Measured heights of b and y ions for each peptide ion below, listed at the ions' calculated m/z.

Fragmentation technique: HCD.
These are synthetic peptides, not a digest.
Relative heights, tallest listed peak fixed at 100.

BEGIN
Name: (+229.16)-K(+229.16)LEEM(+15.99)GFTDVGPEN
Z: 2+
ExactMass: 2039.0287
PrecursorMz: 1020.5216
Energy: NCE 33
       M/Z  INTENSITY      label
--------------------------------
    133.06          1         y1
    262.10          4         y2
    359.16         38         y3
    416.18         33         y4
    515.25          6         y5
    587.43         11         b1
    655.36          9       b7++
    700.51          4         b2
    705.89          8       b8++
    763.40        100       b9++
    812.94         21      b10++
    829.55          8         b3
    841.45         19      b11++
    954.49          5      b13++
    958.60          9         b4
   1105.63          3         b5
   1162.65          3         b6
   1309.72          3         b7
   1410.77          2         b8
   1525.80          9         b9
   1624.87          4        b10
   1681.89          3        b11
END

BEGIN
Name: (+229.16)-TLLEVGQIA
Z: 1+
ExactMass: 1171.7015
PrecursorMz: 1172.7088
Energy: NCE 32
       M/Z  INTENSITY      label
--------------------------------
    331.22         19         b1
    444.30         36         b2
    557.39         39         b3
    686.43        100         b4
    785.50         39         b5
    842.52         21         b6
    970.58         36         b7
   1083.66         13         b8
END

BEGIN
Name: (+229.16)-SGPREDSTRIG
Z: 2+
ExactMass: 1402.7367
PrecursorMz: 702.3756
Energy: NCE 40
       M/Z  INTENSITY      label
--------------------------------
    189.12          7         y2
    317.20         19         b1
    374.22         20         b2
    436.23         28       b6++
    446.27          5         y4
    479.74          6       b7++
    515.77         12       y9++
    533.30        100         y5
    544.28         10      y10++
    608.32         47       b9++
    648.33         13         y6
    756.42          8         b5
    777.37          7         y7
    871.45         49         b6
   1059.53         11         b8
END

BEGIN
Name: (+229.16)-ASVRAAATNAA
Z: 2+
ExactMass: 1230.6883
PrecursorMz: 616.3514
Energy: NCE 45
       M/Z  INTENSITY      label
--------------------------------
    161.09         51         y2
    275.14          5         y3
    301.21         56         b1
    357.73         12       b5++
    388.24         77         b2
    393.25         26       b6++
    428.76         26       b7++
    479.29         26       b8++
    487.31         84         b3
    536.31        100       b9++
    571.83         12      b10++
    643.41          9         b4
    745.40          9         y8
    785.48          9         b6
    844.46         14         y9
    856.52         12         b7
    931.50         30        y10
    957.57         21         b8
   1071.61         14         b9
END

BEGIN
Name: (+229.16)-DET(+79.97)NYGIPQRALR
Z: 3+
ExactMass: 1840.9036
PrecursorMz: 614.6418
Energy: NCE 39
       M/Z  INTENSITY      label
--------------------------------
    175.12        100         y1
    258.17          3       y4++
    288.20          5         y2
    322.20          1       y5++
    345.20         38         b1
    359.24         14         y3
    370.73         68       y6++
    427.27          8       y7++
    455.78         22       y8++
    474.24         21         b2
    515.34          2         y4
    537.31         20       y9++
    594.34         50      y10++
    740.45         30         y6
    769.30          4         b4
    910.56          3         y8
    932.36          2         b5
    989.38          7         b6
   1102.47          2         b7
END

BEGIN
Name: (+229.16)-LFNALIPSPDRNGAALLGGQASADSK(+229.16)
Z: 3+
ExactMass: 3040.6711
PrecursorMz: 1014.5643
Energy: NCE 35
       M/Z  INTENSITY      label
--------------------------------
    343.25         38         b1
    376.28         38         y1
    463.31        100         y2
    490.32         20         b2
    578.33         12         y3
    604.37         23         b3
    649.37         13         y4
    675.40         43         b4
    736.40         18         y5
    784.44          7      b12++
    788.49         69         b5
    807.44         18         y6
    848.47          5      b14++
    872.98         42      y16++
    883.99          8      b15++
    901.57         83         b6
    940.53         13      b16++
    979.02         10      y18++
    992.52         11         y8
    997.08          9      b17++
   1049.54         31         y9
   1071.06         60      y20++
   1085.66         10         b8
   1127.60         16      y21++
   1153.64         10      b21++
   1162.63         17        y10
   1184.15         10      y22++
   1219.66         15      y23++
   1275.71          7        y11
   1276.69         11      y24++
   1290.19         11      b24++
   1297.74          7        b10
   1350.22         10      y25++
END

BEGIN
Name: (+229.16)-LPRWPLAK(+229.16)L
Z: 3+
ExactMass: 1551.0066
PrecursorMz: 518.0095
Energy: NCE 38
       M/Z  INTENSITY      label
--------------------------------
    298.71        100       b3++
    343.25         64         b1
    385.77         18       y5++
    391.75         18       b4++
    489.36         36         y2
    496.82          9       b6++
    560.40         82         y3
    596.41          9         b3
    605.39         64       y8++
    673.48         36         y4
    770.53         73         y5
    956.61         18         y6
END

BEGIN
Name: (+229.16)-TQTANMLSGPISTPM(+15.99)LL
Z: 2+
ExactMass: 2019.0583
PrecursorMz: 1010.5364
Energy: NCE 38
       M/Z  INTENSITY      label
--------------------------------
    245.19         10         y2
    331.22         18         b1
    392.22         18         y3
    459.28         24         b2
    489.27        100         y4
    560.32         29         b3
    590.32          6         y5
    631.36         34         b4
    745.40         92         b5
    876.44         91         b6
    944.51          3         y9
    989.53         58         b7
   1076.56         38         b8
   1133.58         46         b9
   1230.64          6        b10
   1343.72         12        b11
   1430.75          3        b12
END

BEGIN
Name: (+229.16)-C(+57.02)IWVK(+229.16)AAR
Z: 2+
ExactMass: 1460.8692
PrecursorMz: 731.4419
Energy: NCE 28
       M/Z  INTENSITY      label
--------------------------------
    175.12         73         y1
    246.16          7         y2
    317.19         10         y3
    390.20        100         b1
    503.28         51         b2
    536.85          9       y7++
    573.35         23       b5++
    608.87         27       b6++
    644.39         24       b7++
    674.45         22         y4
    689.36         46         b3
    773.52         19         y5
    788.43         36         b4
    959.60         73         y6
   1072.68         53         y7
   1145.69         13         b5
   1216.73         25         b6
END

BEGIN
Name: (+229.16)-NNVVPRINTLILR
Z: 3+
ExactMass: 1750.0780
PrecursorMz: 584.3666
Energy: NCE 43
       M/Z  INTENSITY      label
--------------------------------
    175.12         97         y1
    288.20          7         y2
    344.21         21         b1
    365.23          2       y6++
    401.29          8         y3
    455.28         11       b6++
    458.26        100         b2
    514.37          8         y4
    548.35         10       y9++
    557.32         63         b3
    568.84         15       b8++
    615.42          7         y5
    619.36         38       b9++
    647.42          4      y11++
    656.39         41         b4
    675.91         36      b10++
    704.44          6      y12++
    729.46         16         y6
    732.45         14      b11++
    788.99          7      b12++
    842.55         18         y7
   1095.70          2         y9
END

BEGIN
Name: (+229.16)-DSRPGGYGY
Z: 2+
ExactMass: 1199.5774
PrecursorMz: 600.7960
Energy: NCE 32
       M/Z  INTENSITY      label
--------------------------------
    182.08         23         y1
    239.10         39         y2
    345.20         83         b1
    371.71          4       b5++
    400.22         10       b6++
    402.17          5         y3
    432.23          4         b2
    481.75         10       b7++
    510.26         19       b8++
    588.33         22         b3
    613.26         44         y6
    769.36          4         y7
    856.39        100         y8
END

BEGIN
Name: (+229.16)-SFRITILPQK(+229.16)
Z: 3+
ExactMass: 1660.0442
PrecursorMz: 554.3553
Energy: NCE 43
       M/Z  INTENSITY      label
--------------------------------
    301.20         25       y3++
    310.69         23       b3++
    317.20          6         b1
    367.23          1       b4++
    376.28         51         y1
    417.76         22       b5++
    464.27          9         b2
    474.30         19       b6++
    504.33         28         y2
    530.84         16       b7++
    579.37          5       b8++
    601.39        100         y3
    620.37          4         b3
    643.40          3       b9++
    672.93          2       y9++
    714.47         14         y4
    733.46          1         b4
    827.56          2         y5
    834.50          7         b5
    928.60          2         y6
    947.59          9         b6
   1060.67          8         b7
   1285.78          1         b9
END

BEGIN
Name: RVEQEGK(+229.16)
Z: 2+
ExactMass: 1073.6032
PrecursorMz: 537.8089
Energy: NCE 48
       M/Z  INTENSITY      label
--------------------------------
    256.18         17         b2
    376.28         40         y1
    385.22        100         b3
    433.30         81         y2
    513.28         13         b4
    562.34         47         y3
    642.32         36         b5
    699.34         21         b6
    819.44         20         y5
END